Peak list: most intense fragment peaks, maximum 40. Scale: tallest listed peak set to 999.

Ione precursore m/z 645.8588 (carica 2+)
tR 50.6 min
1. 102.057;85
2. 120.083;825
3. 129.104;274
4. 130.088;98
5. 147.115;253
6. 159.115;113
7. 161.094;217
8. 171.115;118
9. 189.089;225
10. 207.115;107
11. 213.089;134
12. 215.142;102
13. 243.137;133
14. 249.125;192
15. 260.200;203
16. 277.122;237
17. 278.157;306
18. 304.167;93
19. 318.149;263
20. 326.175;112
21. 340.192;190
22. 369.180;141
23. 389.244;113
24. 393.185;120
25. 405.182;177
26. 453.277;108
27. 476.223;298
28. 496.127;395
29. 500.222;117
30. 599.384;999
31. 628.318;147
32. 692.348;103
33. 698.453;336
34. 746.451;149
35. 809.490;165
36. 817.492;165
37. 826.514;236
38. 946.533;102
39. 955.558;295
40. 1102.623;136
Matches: {"TSFEQVPIELK": "secure, 99%"}
Formula: C59H95N13O19
Theoretical neutral mass: 1289.6867 Da
Error: +12.6 ppm
Bonds covered: 8 of 10
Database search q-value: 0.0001
Annotation: {"147.115": "y1", "260.200": "y2", "389.244": "y3", "599.384": "y5", "698.453": "y6", "826.514": "y7", "955.558": "y8", "1102.623": "y9", "189.089": "b2", "129.104": "y1-H2O", "130.088": "y1-NH3", "809.490": "y7-NH3", "318.149": "b3-H2O", "161.094": "a2", "215.142": "internal-IE-CO", "243.137": "internal-IE", "249.125": "internal-FE-CO", "277.122": "internal-FE", "340.192": "internal-PIE", "405.182": "internal-FEQ", "453.277": "internal-PIEL", "102.057": "Imm-E", "120.083": "Imm-F"}

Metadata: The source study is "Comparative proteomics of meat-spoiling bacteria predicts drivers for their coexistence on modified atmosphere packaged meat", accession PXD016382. Recorded for this sample: material: bacterial cells; medium: meat simulation medium; time: exponential growth phase. The digesting enzyme was trypsin. Instrument and fragmentation method: Q Exactive HF-X, HCD.